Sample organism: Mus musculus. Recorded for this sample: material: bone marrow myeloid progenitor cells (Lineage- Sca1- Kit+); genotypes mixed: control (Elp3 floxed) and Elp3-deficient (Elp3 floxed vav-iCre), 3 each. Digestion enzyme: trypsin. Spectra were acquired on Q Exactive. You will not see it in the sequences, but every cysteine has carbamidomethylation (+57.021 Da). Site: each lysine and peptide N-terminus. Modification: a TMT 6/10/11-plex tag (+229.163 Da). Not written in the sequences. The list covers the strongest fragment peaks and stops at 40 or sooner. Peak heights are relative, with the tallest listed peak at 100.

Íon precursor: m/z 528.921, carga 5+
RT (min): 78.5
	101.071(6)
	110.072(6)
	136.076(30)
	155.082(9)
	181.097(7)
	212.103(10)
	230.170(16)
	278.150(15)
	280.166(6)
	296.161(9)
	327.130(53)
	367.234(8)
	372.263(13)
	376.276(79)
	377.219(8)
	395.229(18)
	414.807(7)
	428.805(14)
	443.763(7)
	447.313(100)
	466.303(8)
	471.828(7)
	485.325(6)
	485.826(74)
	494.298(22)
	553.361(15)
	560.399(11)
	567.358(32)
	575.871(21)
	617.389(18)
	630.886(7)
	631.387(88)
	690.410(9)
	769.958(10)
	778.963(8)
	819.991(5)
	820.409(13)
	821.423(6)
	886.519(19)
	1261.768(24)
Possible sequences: {"KVGINYQPPTVVPGGDLAK": 0.99}
Chemical formula: C113[13C]12H205N26[15N]3O32; Calculated mass: 2639.5619 Da; Share of listed intensity explained: 83%; Cleavages seen: 10 of 18; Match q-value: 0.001; Observed mass: 2639.569 Da; Cleavage: one end was not made by the enzyme
Fragment ions: [(101.07, "immonium Q"), (136.08, "immonium Y"), (155.08, "PG internal"), (212.10, "PGG internal"), (230.17, "whole tag"), (278.15, "PPT-H2O internal"), (296.16, "PPT internal"), (327.13, "PGGD internal"), (372.26, "b3^2"), (376.28, "y1"), (395.23, "PPTV internal"), (428.81, "b4^2"), (443.76, "y7^2"), (447.31, "y2"), (485.83, "b5^2"), (494.30, "PPTVV internal"), (560.40, "y3"), (567.36, "b6^2"), (631.39, "b7^2"), (690.41, "y12^2"), (769.96, "b10-H2O^2"), (778.96, "b10^2"), (819.99, "b11-NH3^2"), (886.52, "y7"), (1261.77, "b7")]